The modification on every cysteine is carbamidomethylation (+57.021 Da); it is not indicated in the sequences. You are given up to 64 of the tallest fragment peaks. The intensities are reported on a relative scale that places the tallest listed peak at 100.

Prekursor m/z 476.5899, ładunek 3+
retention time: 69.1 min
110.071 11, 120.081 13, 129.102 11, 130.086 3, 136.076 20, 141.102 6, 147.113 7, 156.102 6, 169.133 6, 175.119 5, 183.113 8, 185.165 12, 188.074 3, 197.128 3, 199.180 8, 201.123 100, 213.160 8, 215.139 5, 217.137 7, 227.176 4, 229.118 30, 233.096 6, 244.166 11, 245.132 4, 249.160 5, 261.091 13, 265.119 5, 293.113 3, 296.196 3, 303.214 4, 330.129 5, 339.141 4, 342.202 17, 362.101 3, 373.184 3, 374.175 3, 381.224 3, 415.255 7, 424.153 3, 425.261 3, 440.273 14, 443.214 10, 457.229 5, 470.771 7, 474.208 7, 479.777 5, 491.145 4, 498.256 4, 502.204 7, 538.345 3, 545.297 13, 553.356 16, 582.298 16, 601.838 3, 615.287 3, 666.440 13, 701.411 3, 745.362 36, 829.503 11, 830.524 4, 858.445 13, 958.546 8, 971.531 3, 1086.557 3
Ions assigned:
147.113 → y1 +K
244.166 → y2 +P
381.224 → y3 +H
582.298 → y5 +SN
745.362 → y6 +Y
373.184 → y6++
858.445 → y7 +L
971.531 → y8 +L
1086.557 → y9 +D
229.118 → b2 +DI
342.202 → b3 +L
457.229 → b4 +D
129.102 → y1-H2O
130.086 → y1-NH3
201.123 → a2
199.180 → int IL-CO
227.176 → int IL
339.141 → int SNH
502.204 → int YSNH
110.071 → imm(H)
136.076 → imm(Y)
Match: DILDLLYSNHPK
Probability: 0.99
Other candidates: -
PTMs: none; Formula: C65H102N16O20; Calculated monoisotopic mass: 1426.7456 Da; Intensity explained: 53%; Backbone bonds with an ion: 9 of 11; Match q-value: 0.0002
Likely also present: IVDDMELMEYLIHRK (4+), giving b2 213.160, y2 303.214, y3 440.273, b4 443.214, y4 553.356, y5 666.440, y6 829.503, y7 958.546

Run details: Proteins were cut into peptides with trypsin. Fragment spectra were generated by HCD and measured on Orbitrap Exploris 480.